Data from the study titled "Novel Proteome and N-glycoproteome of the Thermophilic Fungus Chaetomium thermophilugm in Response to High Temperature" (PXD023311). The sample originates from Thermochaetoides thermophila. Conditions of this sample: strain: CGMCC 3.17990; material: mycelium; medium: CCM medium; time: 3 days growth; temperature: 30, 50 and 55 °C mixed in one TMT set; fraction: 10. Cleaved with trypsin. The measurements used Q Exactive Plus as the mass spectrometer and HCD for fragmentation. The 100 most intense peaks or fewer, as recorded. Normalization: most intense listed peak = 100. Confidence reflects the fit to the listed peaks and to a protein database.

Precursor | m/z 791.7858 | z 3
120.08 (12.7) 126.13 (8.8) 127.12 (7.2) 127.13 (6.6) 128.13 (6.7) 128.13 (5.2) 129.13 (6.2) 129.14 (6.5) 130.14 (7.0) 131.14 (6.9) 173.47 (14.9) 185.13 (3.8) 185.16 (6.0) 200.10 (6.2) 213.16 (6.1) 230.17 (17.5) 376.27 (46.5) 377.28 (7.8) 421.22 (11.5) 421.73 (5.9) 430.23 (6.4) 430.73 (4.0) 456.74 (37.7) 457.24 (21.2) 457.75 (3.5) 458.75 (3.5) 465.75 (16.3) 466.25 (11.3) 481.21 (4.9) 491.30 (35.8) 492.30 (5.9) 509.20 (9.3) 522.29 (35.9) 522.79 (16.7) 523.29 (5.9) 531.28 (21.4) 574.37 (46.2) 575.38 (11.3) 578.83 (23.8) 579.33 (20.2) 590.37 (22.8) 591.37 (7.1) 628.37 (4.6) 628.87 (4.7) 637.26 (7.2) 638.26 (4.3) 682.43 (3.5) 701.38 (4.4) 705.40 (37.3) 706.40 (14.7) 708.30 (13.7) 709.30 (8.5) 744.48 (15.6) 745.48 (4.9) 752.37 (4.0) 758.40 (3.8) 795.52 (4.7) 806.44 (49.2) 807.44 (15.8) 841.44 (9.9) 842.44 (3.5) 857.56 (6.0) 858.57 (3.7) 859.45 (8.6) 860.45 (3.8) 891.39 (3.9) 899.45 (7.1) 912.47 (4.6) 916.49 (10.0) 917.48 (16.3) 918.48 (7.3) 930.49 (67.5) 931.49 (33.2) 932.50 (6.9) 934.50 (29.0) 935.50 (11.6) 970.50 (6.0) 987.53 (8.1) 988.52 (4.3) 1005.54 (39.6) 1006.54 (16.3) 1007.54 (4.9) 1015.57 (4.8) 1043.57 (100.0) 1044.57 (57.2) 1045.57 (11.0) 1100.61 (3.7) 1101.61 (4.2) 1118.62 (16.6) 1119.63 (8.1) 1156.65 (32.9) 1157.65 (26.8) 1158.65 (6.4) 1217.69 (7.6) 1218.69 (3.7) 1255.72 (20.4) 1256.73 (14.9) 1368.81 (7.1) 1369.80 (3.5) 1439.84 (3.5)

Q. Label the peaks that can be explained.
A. 376.27 = y1 +K[TMT6plex], 491.30 = y2 +D, 590.37 = y3 +V, 705.40 = y4 +D, 806.44 = y5 +T, 934.50 = y6 +Q, 1005.54 = y7 +A, 1118.62 = y8 +L, 1217.69 = y9 +V, 531.28 = b2 +[TMT6plex]-WN[Deamidated], 701.38 = b4 +GL, 758.40 = b5 +G, 859.45 = b6 +T, 930.49 = b7 +A, 1043.57 = b8 +L, 1156.65 = b9 +I, 1255.72 = b10 +V, 1368.81 = b11 +L, 1439.84 = b12 +A, 916.49 = y6-H2O, 917.48 = y6-NH3, 987.53 = y7-H2O, 1100.61 = y8-H2O, 1101.61 = y8-NH3, 841.44 = b6-H2O, 912.47 = b7-H2O, 1015.57 = a8, 185.13 = internal AL, 185.16 = internal IV-CO, 200.10 = internal AQ, 213.16 = internal IV, 230.17 = cleaved tag, 126.13 = reporter, 127.12 = reporter, 127.13 = reporter, 128.13 = reporter, 128.13 = reporter, 129.13 = reporter, 129.14 = reporter, 130.14 = reporter, 131.14 = reporter, 377.28 = y1 M+1, 492.30 = y2 M+1, 591.37 = y3 M+1, 706.40 = y4 M+1, 807.44 = y5 M+1, 842.44 = b6-H2O M+1, 860.45 = b6 M+1, 918.48 = y6-NH3 M+1, 931.49 = b7 M+1, 932.50 = b7 M+2, 935.50 = y6 M+1, 1006.54 = y7 M+1, 1007.54 = y7 M+2, 1044.57 = b8 M+1, 1045.57 = b8 M+2, 1119.63 = y8 M+1, 1157.65 = b9 M+1, 1158.65 = b9 M+2, 1256.73 = b10 M+1, 1369.80 = b11 M+1

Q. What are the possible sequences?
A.
* [TMT6plex]-WN[Deamidated]GLGTALIVLAQTDVDK[TMT6plex], probability 0.99